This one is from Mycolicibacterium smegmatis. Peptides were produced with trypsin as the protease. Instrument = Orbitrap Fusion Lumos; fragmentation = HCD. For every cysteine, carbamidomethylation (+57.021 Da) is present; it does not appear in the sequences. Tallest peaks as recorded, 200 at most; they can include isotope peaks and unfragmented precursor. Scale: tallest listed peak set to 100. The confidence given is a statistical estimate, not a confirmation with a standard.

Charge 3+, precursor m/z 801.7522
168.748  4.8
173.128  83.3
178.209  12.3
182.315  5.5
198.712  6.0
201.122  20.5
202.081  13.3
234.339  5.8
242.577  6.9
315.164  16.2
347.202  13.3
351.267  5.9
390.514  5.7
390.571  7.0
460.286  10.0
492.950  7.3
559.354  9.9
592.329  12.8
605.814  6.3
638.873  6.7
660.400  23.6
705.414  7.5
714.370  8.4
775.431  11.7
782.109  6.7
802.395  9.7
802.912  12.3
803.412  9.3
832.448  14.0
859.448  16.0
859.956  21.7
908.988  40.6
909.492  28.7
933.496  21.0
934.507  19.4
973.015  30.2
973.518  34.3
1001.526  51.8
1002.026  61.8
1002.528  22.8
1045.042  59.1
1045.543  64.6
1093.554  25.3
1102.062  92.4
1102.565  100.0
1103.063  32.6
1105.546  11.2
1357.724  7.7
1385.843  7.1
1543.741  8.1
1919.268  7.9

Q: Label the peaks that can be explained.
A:
y3 +TAR 347.202
y4 +I 460.286
y5 +V 559.354
y6 +T 660.400
y7 +D 775.431
y8 +G 832.448
y9 +T 933.496
y11 +GD 1105.546
y16++ 859.448
y17++ +V 908.988
y19++ +GA 973.015
y20++ +G 1001.526
y21++ +S 1045.042
y22++ +N 1102.062
b2 +SI 201.122
b3 +N 315.164
y22-NH3++ 1093.554
a2 173.128
internal NS 202.081
y16++ M+1 859.956
y17++ M+1 909.492
y9 M+1 934.507
y19++ M+1 973.518
y20++ M+1 1002.026
y20++ M+2 1002.528
y21++ M+1 1045.543
y22++ M+1 1102.565
y22++ M+2 1103.063

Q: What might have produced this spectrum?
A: SINSGGAVLRIETGDTGDTVITAR (99%)

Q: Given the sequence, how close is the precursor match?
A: With a calculated m/z of 801.7540, the error comes to -2.2 ppm.

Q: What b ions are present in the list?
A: b2 and b3.